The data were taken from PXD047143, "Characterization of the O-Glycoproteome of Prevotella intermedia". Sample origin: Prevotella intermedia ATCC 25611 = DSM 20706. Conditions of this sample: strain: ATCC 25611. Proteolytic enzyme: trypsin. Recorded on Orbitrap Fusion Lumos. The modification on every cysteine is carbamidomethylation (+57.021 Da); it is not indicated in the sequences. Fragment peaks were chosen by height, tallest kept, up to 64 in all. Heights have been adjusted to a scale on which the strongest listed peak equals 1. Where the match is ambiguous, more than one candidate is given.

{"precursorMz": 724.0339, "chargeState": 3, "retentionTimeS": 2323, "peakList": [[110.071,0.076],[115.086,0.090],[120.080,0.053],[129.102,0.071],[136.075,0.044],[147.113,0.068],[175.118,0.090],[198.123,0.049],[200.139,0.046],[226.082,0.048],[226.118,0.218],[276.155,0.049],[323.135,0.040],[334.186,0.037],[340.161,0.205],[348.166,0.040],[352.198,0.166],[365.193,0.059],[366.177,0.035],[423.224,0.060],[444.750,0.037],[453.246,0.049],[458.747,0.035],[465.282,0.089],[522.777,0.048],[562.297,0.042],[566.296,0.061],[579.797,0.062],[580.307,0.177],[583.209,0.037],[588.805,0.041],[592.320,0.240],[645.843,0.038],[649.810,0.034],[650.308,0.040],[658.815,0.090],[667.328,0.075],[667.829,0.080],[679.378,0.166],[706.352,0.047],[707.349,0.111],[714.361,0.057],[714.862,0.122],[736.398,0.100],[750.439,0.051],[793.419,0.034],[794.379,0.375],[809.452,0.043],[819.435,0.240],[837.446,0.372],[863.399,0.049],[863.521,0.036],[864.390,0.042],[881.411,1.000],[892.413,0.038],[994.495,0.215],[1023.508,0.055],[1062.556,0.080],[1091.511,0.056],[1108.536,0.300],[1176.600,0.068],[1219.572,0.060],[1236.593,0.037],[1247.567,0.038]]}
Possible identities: {"ITHIDVGTPQNLSSDNLW[Trp->Kynurenin]R": "90%"}
Molecular formula: C93H148N28O32
Theoretical neutral mass: 2169.0814 Da
Precursor error: -0.7 ppm
Share of listed intensity explained: 80%
Annotated peaks:
881.411 → y7
794.379 → y6
837.446 → b8
1108.536 → y9
592.320 → y4
819.435 → b8-H2O
226.118 → internal PQ
994.495 → y8
340.161 → internal PQN
580.307 → b5
679.378 → b6
352.198 → b3
707.349 → y5
736.398 → b7
175.118 → y1
658.815 → y11-NH3++
465.282 → b4
667.829 → y11++ iso1
1062.556 → b10
110.071 → immonium H
667.328 → y11++
1176.600 → b11
579.797 → b11-H2O++
1219.572 → y10-NH3
365.193 → y2
1091.511 → y9-NH3
453.246 → internal PQNL
198.123 → internal PQ-CO
863.399 → y7-H2O
522.777 → b10-H2O++
809.452 → a8
864.390 → y7-NH3
562.297 → b5-H2O
588.805 → b11++
348.166 → y2-NH3
1236.593 → y10
334.186 → b3-H2O
458.747 → b9-H2O++
366.177 → internal HID